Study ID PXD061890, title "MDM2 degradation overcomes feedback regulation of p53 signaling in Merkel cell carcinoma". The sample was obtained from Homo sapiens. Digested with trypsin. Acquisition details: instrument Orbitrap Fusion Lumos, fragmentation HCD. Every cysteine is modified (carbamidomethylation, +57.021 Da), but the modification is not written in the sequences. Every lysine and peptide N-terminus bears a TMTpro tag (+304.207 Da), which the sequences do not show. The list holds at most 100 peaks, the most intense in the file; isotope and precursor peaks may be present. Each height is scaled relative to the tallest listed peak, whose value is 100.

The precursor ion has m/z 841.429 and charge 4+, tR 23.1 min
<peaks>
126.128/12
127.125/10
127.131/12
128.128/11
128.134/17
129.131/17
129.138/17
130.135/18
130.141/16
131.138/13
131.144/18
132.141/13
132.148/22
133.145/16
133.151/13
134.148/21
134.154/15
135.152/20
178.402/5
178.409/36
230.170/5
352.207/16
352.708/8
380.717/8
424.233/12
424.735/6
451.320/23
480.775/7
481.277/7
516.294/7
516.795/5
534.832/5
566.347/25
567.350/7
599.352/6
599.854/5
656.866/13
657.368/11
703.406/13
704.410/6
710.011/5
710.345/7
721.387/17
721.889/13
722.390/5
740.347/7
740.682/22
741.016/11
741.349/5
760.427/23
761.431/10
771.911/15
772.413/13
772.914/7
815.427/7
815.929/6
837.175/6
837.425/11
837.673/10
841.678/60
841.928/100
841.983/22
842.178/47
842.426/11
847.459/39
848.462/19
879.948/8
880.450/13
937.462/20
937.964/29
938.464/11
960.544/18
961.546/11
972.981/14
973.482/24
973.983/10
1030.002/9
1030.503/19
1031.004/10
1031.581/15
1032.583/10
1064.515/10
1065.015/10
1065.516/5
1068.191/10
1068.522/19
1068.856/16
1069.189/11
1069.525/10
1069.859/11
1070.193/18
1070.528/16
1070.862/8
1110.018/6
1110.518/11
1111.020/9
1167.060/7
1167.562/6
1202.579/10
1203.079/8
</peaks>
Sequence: TKTEEDETSEDANCLALSGHDK
Reliability: almost certain, 99%
Next best: n/a
Mods: only the fixed ones
Calculated monoisotopic mass: 3361.6765 Da
Share of listed intensity explained: 64%
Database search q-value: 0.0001
Source protein: Poly(A) polymerase alpha (PAPOLA, P51003)
Residues: 664-685
Organism: Homo sapiens
Neutral mass: 3361.687 Da
Matched peaks:
ion	m/z
y1+	451.320
y2+	566.347
y3+	703.406
y3++	352.207
y4+	760.427
y4++	380.717
y5+	847.459
y5++	424.233
y6+	960.544
y6++	480.775
y7+	1031.581
y7++	516.294
b4++	534.832
b5++	599.352
b6++	656.866
b7++	721.387
b8++	771.911
b9++	815.427
b10++	879.948
b11++	937.462
b12++	972.981
b13++	1030.002
b14++	1110.018
precursor-NH3++++	837.175
tag reporter	126.128
tag reporter	127.125
tag reporter	127.131
tag reporter	128.128
tag reporter	128.134
tag reporter	129.131
tag reporter	129.138
tag reporter	130.135
tag reporter	130.141
tag reporter	131.138
tag reporter	131.144
tag reporter	132.141
tag reporter	132.148
tag reporter	133.145
tag reporter	133.151
tag reporter	134.148
tag reporter	134.154
tag reporter	135.152
y3++ iso1	352.708
y5++ iso1	424.735
y6++ iso1	481.277
y7++ iso1	516.795
y2+ iso1	567.350
b5++ iso1	599.854
b6++ iso1	657.368
y3+ iso1	704.410
b7++ iso1	721.889
b7++ iso2	722.390
y4+ iso1	761.431
b8++ iso1	772.413
b8++ iso2	772.914
b9++ iso1	815.929
precursor-NH3++++ iso1	837.425
precursor-NH3++++ iso2	837.673
y5+ iso1	848.462
b10++ iso1	880.450
b11++ iso1	937.964
b11++ iso2	938.464
y6+ iso1	961.546
b12++ iso1	973.482
b12++ iso2	973.983
b13++ iso1	1030.503
b13++ iso2	1031.004
y7+ iso1	1032.583
b14++ iso1	1110.518
b14++ iso2	1111.020